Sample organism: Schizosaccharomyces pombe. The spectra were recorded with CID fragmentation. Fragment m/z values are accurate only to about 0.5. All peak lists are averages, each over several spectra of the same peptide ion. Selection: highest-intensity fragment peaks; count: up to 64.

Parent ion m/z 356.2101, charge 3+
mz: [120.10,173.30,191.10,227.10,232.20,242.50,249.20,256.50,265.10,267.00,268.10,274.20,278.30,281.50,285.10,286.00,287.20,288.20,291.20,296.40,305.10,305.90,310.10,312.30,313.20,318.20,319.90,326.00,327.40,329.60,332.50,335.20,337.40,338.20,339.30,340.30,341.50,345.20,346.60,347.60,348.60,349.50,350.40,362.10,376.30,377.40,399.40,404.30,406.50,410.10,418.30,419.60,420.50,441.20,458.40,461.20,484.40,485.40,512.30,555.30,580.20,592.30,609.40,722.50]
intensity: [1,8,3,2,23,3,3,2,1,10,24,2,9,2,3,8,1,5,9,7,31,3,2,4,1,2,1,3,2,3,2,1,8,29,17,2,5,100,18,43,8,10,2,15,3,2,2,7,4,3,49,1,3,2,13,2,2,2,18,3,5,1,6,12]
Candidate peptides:
#1 IHNFPLLGR | high, 95%
Modifications: none; Chemical formula: C50H79N15O11; Intensity explained: 48%; Protein match: DNA polymerase delta catalytic subunit (pol3, P30316); Residues whose order the peaks leave open: I1-F4, G8-R9
Fragment annotation: 345.20 is y3 | 418.30 is b7++ | 305.10 is b5++ | 232.20 is y2 | 512.30 is b4 | 362.10 is b6++ | 458.40 is y4 | 722.50 is b6 | 278.30 is y5++ | 609.40 is b5